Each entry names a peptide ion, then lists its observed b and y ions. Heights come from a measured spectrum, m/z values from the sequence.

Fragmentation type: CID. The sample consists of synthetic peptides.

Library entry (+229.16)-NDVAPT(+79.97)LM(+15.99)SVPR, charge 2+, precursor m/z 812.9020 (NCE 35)
-----
    272.172=17 = y2
    344.213=10 = b1
    371.240=6 = y3
    458.272=25 = y4
    459.240=92 = b2
    558.308=51 = b3
    605.308=15 = y5
    629.346=100 = b4
    718.392=71 = y6
    726.398=4 = b5
    899.406=17 = y7
    907.412=3 = b6
    996.458=26 = y8
    1020.496=4 = b7
    1067.495=16 = y9
    1166.564=25 = y10
    1167.532=24 = b8
    1254.564=1 = b9
    1281.591=4 = y11
    1353.632=3 = b10
-----

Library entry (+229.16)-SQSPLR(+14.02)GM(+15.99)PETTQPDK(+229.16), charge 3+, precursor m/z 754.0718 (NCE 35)
-----
    294.681=3 = y3^2+
    317.202=5 = b1
    358.711=3 = y4^2+
    376.276=80 = y1
    445.261=6 = b2
    456.777=5 = b6^2+
    459.758=2 = y6^2+
    485.288=4 = b7^2+
    491.303=4 = y2
    532.293=8 = b3
    558.805=10 = b8^2+
    572.806=4 = y8^2+
    588.355=83 = y3
    671.853=14 = b10^2+
    674.834=2 = y10^2+
    716.414=9 = y4
    722.377=23 = b11^2+
    742.430=15 = b5
    759.893=3 = y11^2+
    772.901=6 = b12^2+
    816.435=2 = y12^2+
    817.462=9 = y5
    836.930=45 = b13^2+
    864.961=3 = y13^2+
    885.456=2 = b14^2+
    908.477=6 = y14^2+
    912.546=33 = b6
    918.509=15 = y6
    942.970=100 = b15^2+
    969.568=1 = b7
    972.507=6 = y15^2+
    1047.552=1 = y7
    1116.603=3 = b8
    1144.605=10 = y8
    1342.699=1 = b10
    1348.662=2 = y10
-----

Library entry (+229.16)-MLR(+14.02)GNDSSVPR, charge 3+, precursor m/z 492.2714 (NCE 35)
-----
    175.119=3 = y1
    229.640=1 = y4^2+
    272.172=8 = y2
    273.156=4 = y5^2+
    322.709=5 = b3^2+
    330.669=6 = y6^2+
    351.220=2 = b4^2+
    361.211=18 = b1
    371.240=5 = y3
    408.242=7 = b5^2+
    416.201=6 = y8^2+
    458.272=8 = y4
    465.755=100 = b6^2+
    474.295=76 = b2
    501.260=2 = y9^2+
    509.271=3 = b7^2+
    545.304=43 = y5
    552.787=16 = b8^2+
    557.802=2 = y10^2+
    602.321=27 = b9^2+
    644.411=4 = b3
    650.848=6 = b10^2+
    660.331=31 = y6
    701.433=2 = b4
    774.374=4 = y7
    831.396=3 = y8
-----

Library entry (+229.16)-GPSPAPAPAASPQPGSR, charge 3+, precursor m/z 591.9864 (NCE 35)
-----
    175.119=6 = y1
    262.151=2 = y2
    287.192=3 = b1
    319.172=3 = y3
    321.172=11 = y6^2+
    364.688=4 = y7^2+
    384.244=4 = b2
    400.206=4 = y8^2+
    416.225=42 = y4
    435.725=7 = y9^2+
    471.276=11 = b3
    484.251=100 = y10^2+
    519.770=11 = y11^2+
    544.284=16 = y5
    568.329=81 = b4
    603.815=7 = y13^2+
    639.366=54 = b5
    641.337=47 = y6
    652.341=3 = y14^2+
    695.857=2 = y15^2+
    728.369=34 = y7
    736.419=35 = b6
    744.384=7 = y16^2+
    799.406=21 = y8
    807.456=66 = b7
    870.443=4 = y9
    904.509=2 = b8
    967.496=26 = y10
    975.546=2 = b9
    1038.533=2 = y11
    1046.583=3 = b10
    1133.615=8 = b11
    1135.585=2 = y12
-----

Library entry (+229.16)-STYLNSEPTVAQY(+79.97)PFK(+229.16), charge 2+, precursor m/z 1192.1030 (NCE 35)
-----
    376.276=9 = y1
    418.250=4 = b2
    523.344=2 = y2
    581.313=13 = b3
    620.397=46 = y3
    694.397=18 = b4
    808.440=25 = b5
    845.408=1 = y12^2+
    863.427=19 = y4
    895.472=17 = b6
    983.482=3 = y14^2+
    1024.515=100 = b7
    1062.522=58 = y6
    1121.568=7 = b8
    1161.591=12 = y7
    1222.615=8 = b9
    1262.638=10 = y8
    1321.684=30 = b10
    1359.691=69 = y9
    1392.721=18 = b11
    1488.734=1 = y10
    1520.779=12 = b12
    1575.766=11 = y11
    1689.809=8 = y12
    1763.809=14 = b13
    1802.893=5 = y13
    1965.956=2 = y14
-----

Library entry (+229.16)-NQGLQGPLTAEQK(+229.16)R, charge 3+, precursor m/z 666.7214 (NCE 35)
-----
    266.692=4 = y2^2+
    330.721=28 = y3^2+
    344.213=23 = b1
    395.243=2 = y4^2+
    430.761=5 = y5^2+
    472.272=26 = b2
    481.285=9 = y6^2+
    529.293=33 = b3
    532.377=5 = y2
    537.827=2 = y7^2+
    586.353=28 = y8^2+
    614.864=58 = y9^2+
    642.377=46 = b4
    660.435=7 = y3
    678.893=12 = y10^2+
    735.435=16 = y11^2+
    763.946=61 = y12^2+
    770.436=63 = b5
    789.478=12 = y4
    827.457=63 = b6
    827.976=42 = y13^2+
    860.515=19 = y5
    912.523=100 = b13^2+
    924.510=2 = b7
    961.563=19 = y6
    1037.594=12 = b8
    1074.647=5 = y7
    1138.642=5 = b9
    1171.700=11 = y8
    1209.679=4 = b10
    1228.721=18 = y9
    1338.721=14 = b11
    1356.780=4 = y10
    1466.780=2 = b12
-----

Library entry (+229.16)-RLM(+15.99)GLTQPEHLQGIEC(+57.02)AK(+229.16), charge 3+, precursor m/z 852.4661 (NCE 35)
-----
    376.276=16 = y1
    447.313=12 = y2
    523.305=8 = b7^2+
    607.344=20 = y3
    636.353=16 = b9^2+
    642.850=20 = y9^2+
    703.412=4 = b4
    704.882=56 = b10^2+
    736.386=48 = y4
    755.898=44 = y11^2+
    761.424=44 = b11^2+
    816.496=100 = b5
    819.927=12 = y12^2+
    825.453=76 = b12^2+
    870.451=4 = y13^2+
    906.492=56 = y6
    910.506=32 = b14^2+
    917.544=4 = b6
    975.027=32 = b15^2+
    1029.021=4 = y16^2+
    1034.550=28 = y7
    1045.603=24 = b7
    1055.043=4 = b16^2+
    1085.563=4 = y17^2+
    1090.561=20 = b17^2+
    1147.634=28 = y8
    1271.698=8 = b9
    1284.693=8 = y9
-----

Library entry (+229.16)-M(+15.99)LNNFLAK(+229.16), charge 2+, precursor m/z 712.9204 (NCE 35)
-----
    376.276=100 = y1
    377.206=39 = b1
    411.258=1 = y5^2+
    447.313=55 = y2
    468.279=2 = y6^2+
    490.290=20 = b2
    524.821=2 = y7^2+
    560.397=54 = y3
    604.333=13 = b3
    707.465=9 = y4
    718.376=4 = b4
    821.508=23 = y5
    865.444=29 = b5
    935.551=43 = y6
    978.528=29 = b6
    1048.635=46 = y7
    1049.565=55 = b7
-----

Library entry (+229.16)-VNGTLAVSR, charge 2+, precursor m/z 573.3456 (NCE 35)
-----
    175.119=16 = y1
    262.151=12 = y2
    329.239=36 = b1
    361.219=4 = y3
    432.257=9 = y4
    443.282=21 = b2
    500.303=8 = b3
    545.341=15 = y5
    601.351=24 = b4
    646.388=7 = y6
    703.410=24 = y7
    714.435=45 = b5
    785.472=89 = b6
    817.453=98 = y8
    884.540=100 = b7
    971.572=39 = b8
-----

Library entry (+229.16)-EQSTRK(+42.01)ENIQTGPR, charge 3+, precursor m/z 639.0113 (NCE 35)
-----
    215.624=3 = y4^2+
    272.172=6 = y2
    329.193=15 = y3
    359.213=24 = b1
    416.230=32 = b5^2+
    430.241=25 = y4
    487.271=26 = b2
    501.283=14 = b6^2+
    542.791=6 = y9^2+
    558.299=37 = y5
    565.804=29 = b7^2+
    574.303=24 = b3
    620.841=10 = y10^2+
    622.825=37 = b8^2+
    671.383=49 = y6
    675.351=15 = b4
    679.367=40 = b9^2+
    714.881=8 = y12^2+
    743.397=100 = b10^2+
    778.911=78 = y13^2+
    785.426=92 = y7
    793.920=20 = b11^2+
    822.431=65 = b12^2+
    831.452=31 = b5
    870.958=33 = b13^2+
    914.469=25 = y8
    1084.575=23 = y9
    1130.600=1 = b7
    1244.643=2 = b8
    1341.723=1 = y11
    1357.727=2 = b9
-----

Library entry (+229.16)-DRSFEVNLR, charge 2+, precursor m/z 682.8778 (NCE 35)
-----
    288.203=3 = y2
    345.197=22 = b1
    368.203=2 = b4^2+
    402.246=3 = y3
    432.732=3 = y7^2+
    482.258=4 = b6^2+
    501.314=61 = y4
    510.783=100 = y8^2+
    539.280=12 = b7^2+
    588.330=3 = b3
    595.822=24 = b8^2+
    630.357=6 = y5
    735.399=5 = b4
    777.425=8 = y6
    864.441=58 = b5
    963.510=4 = b6
    1020.559=14 = y8
    1077.553=9 = b7
    1190.637=26 = b8
-----

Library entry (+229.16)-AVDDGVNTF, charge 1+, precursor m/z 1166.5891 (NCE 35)
-----
    400.276=9 = b2
    515.303=41 = b3
    630.330=100 = b4
    687.351=23 = b5
    786.419=41 = b6
    866.389=2 = y8
    900.462=39 = b7
    1001.510=31 = b8
-----

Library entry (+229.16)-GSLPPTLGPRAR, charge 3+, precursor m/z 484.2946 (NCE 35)
-----
    175.119=22 = y1
    201.632=1 = y3^2+
    246.156=11 = y2
    250.159=5 = y4^2+
    278.669=26 = y5^2+
    287.192=11 = b1
    335.211=34 = y6^2+
    374.224=70 = b2
    385.735=8 = y7^2+
    402.257=8 = y3
    434.262=23 = y8^2+
    487.308=100 = b3
    499.310=27 = y4
    539.330=92 = y10^2+
    556.331=46 = y5
    582.846=25 = y11^2+
    584.361=12 = b4
    603.364=35 = b10^2+
    638.882=63 = b11^2+
    669.415=16 = y6
    681.413=7 = b5
    770.463=9 = y7
    782.461=30 = b6
    867.516=14 = y8
    895.545=4 = b7
    952.567=3 = b8
    964.569=4 = y9
-----